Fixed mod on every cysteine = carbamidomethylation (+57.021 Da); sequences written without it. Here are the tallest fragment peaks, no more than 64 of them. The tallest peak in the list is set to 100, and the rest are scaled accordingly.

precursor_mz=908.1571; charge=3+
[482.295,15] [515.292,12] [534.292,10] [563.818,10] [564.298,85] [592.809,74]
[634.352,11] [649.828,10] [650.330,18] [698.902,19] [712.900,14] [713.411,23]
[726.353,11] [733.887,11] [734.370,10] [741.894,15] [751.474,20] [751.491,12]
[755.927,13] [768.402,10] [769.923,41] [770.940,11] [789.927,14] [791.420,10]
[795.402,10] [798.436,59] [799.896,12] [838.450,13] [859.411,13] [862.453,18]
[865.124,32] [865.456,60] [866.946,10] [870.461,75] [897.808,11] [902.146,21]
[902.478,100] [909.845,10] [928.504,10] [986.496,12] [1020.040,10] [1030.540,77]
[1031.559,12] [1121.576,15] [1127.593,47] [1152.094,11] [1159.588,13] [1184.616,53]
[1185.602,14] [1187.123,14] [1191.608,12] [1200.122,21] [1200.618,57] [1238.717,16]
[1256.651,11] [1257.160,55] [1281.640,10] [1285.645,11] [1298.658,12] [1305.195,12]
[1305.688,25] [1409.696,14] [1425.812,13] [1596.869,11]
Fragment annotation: 862.453 [y8]; 1030.540 [y10]; 1127.593 [y11]; 564.298 [y11^2+]; 1184.616 [y12]; 592.809 [y12^2+]; 1298.658 [y13]; 649.828 [y13^2+]; 799.896 [y15^2+]; 986.496 [y18^2+]; 1200.122 [y22^2+]; 1256.651 [y23^2+]; 1305.195 [y24^2+]; 870.461 [y24^3+]; 482.295 [b5]; 751.474 [b7]; 1238.717 [b11]; 712.900 [b12^2+]; 769.923 [b13^2+]; 798.436 [b14^2+]; 515.292 [y5-18]; 1281.640 [y13-17]; 734.370 [y14-17^2+]; 1191.608 [y22-17^2+]; 789.927 [b14-17^2+]; 838.450 [b15-17^2+]; 1187.123 [b22-17^2+]; 902.146 [precursor-18^3+]; 902.478 [precursor-17^3+]; 1200.618 [y22^2+ isotope]; 1305.688 [y24^2+ isotope]
Sequences that fit:
1. IPIGTLRPYLNWNGPPASLEEAVSK (firm)
Molecular formula: C125H196N32O36
Calculated mass: 2721.4490 Da
Error: +0.2 ppm
Explained intensity: 65%
Bond coverage: 12 of 24
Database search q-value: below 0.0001
From protein: Lactotransferrin (Ltf, P08071)
Neutral mass: 2721.449 Da
Residues whose order the peaks leave open: G4-T5, L6-R7, P8-L10, P16-A17, S18-K25

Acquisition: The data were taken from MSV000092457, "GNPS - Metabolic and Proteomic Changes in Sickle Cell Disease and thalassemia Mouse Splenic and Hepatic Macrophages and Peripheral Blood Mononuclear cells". Sample source (organism): Mus musculus. Recorded for this sample: material: spleen macrophages; health: beta-thalassemia; genotype: Hbbth3/+ (heterozygous beta1/beta2 globin deletion). Digested with trypsin. The instrument was timsTOF Pro 2.